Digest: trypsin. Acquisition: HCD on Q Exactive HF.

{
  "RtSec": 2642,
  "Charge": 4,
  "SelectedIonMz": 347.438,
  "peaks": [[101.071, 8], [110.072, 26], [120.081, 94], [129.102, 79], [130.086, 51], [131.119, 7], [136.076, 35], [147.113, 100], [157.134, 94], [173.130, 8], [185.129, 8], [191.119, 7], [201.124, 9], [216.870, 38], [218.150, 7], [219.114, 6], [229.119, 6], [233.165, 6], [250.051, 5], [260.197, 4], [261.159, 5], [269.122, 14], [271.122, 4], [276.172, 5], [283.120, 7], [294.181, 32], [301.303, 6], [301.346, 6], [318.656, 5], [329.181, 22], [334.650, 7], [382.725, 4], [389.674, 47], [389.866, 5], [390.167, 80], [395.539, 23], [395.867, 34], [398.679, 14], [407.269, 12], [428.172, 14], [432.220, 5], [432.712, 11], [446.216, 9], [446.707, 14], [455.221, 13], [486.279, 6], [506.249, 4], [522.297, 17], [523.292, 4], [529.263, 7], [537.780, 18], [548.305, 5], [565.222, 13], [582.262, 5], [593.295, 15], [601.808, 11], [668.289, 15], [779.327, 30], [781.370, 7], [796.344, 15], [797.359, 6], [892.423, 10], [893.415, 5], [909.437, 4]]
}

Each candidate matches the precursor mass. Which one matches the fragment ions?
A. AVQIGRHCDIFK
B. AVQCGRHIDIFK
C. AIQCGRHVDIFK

C. Matched b and y ions per candidate: 4 for A, 4 for B and 8 for C.

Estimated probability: 99%
What each peak is: Q immonium = 101.07, H immonium = 110.07, F immonium = 120.08, y1-H2O = 129.10, y1-NH3 = 130.09, y1 = 147.11, a2 = 157.13, b2 = 185.13, DI-CO internal = 201.12, DI internal = 229.12, IF-CO internal = 233.17, IF internal = 261.16, y2-H2O = 276.17, y2 = 294.18, y3 = 407.27, y8²⁺ = 486.28, y4 = 522.30, y9-NH3²⁺ = 529.26, y9²⁺ = 537.78, y10-NH3²⁺ = 593.30, y10²⁺ = 601.81